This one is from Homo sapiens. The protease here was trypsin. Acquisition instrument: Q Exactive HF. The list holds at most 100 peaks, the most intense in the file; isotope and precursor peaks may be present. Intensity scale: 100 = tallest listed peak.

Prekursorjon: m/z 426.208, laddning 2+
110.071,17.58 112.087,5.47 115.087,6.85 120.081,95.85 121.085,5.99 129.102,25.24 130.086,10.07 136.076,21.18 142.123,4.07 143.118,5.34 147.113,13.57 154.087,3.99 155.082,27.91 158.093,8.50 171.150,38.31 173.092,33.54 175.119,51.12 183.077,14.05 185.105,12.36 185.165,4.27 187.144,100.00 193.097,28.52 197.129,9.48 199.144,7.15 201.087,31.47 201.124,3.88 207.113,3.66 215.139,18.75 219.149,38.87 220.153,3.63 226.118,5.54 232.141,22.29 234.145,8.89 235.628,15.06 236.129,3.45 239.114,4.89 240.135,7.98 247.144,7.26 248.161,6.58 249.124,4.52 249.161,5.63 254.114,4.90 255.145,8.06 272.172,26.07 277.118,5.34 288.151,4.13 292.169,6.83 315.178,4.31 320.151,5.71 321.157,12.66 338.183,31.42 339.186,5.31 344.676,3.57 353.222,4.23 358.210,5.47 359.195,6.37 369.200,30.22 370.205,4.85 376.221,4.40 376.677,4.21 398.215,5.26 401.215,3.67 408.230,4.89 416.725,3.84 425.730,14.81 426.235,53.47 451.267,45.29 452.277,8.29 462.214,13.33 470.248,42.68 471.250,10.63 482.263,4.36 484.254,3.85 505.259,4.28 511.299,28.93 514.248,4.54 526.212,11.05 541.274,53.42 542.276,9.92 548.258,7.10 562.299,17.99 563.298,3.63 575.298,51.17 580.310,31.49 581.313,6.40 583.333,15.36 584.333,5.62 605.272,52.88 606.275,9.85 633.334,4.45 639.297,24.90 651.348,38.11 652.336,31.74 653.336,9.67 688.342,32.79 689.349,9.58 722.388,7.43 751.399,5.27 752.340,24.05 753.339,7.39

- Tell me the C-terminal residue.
  Arginine [R].

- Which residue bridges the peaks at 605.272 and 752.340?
  The observed gap, 147.068, agrees with the residue mass of phenylalanine (F), 147.068.

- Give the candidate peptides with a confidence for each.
  VFGM[Oxidation]EPR
How sure: high

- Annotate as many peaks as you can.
  120.081 is immonium F | 541.274 is y5-CH4SO | 605.272 is y5 | 175.119 is y1 | 219.149 is a2 | 688.342 is y6-CH4SO | 272.172 is y2 | 752.340 is y6 | 542.276 is y5-CH4SO isotope | 606.275 is y5 isotope | 689.349 is y6-CH4SO isotope | 158.093 is y1-NH3 | 255.145 is y2-NH3 | 753.339 is y6 isotope | 247.144 is b2 | 121.085 is immonium F isotope | 112.087 is immonium R-NH3 | 376.677 is y6 2+ | 484.254 is y4-CH4SO | 401.215 is y3 | 220.153 is a2 isotope | 344.676 is y6-CH4SO 2+